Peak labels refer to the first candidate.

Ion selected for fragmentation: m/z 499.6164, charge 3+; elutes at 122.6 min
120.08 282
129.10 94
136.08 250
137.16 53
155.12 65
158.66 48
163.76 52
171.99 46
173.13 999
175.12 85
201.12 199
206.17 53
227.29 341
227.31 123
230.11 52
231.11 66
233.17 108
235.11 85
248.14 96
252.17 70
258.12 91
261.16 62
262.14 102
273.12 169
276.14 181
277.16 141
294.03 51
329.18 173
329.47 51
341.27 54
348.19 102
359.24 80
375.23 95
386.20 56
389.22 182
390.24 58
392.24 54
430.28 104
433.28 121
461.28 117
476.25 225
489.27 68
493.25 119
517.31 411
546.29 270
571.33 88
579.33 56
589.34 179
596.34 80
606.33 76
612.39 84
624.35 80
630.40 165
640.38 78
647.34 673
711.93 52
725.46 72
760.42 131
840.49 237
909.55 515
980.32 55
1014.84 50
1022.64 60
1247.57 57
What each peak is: 262.14 y(2)+ +DK | 375.23 y(3)+ +L | 489.27 y(4)+ +N | 546.29 y(5)+ +G | 647.34 y(6)+ +T | 760.42 y(7)+ +I | 201.12 b(2)+ +LS | 348.19 b(3)+ +F | 461.28 b(4)+ +L | 624.35 b(5)+ +Y | 129.10 y(1)-H2O+ | 606.33 b(5)-H2O+ | 173.13 a(2)+ | 433.28 a(4)+ | 596.34 a(5)+ | 273.12 int TGN | 386.20 int ITGN | 390.24 int LYL | 120.08 imm(F) | 136.08 imm(Y)
Best match: LSFLYLITGNLDK 99%
Modifications: none
Molecular formula: C71H113N15O20
Calculated mass: 1495.8286 Da
Precursor mass error: -0.8 ppm
Residues whose order the peaks leave open: L1-S2, D12-K13

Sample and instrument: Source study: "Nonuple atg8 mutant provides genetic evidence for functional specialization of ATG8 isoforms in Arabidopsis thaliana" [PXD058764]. Organism: Arabidopsis thaliana. The sample: strain: Col-0; material: seedlings, 7-day-old; extract: streptavidin pull-down of biotinylated proteins, on-bead trypsin digest. Peptides were generated by digestion with trypsin. Spectra were recorded on Orbitrap Exploris 480 using HCD fragmentation.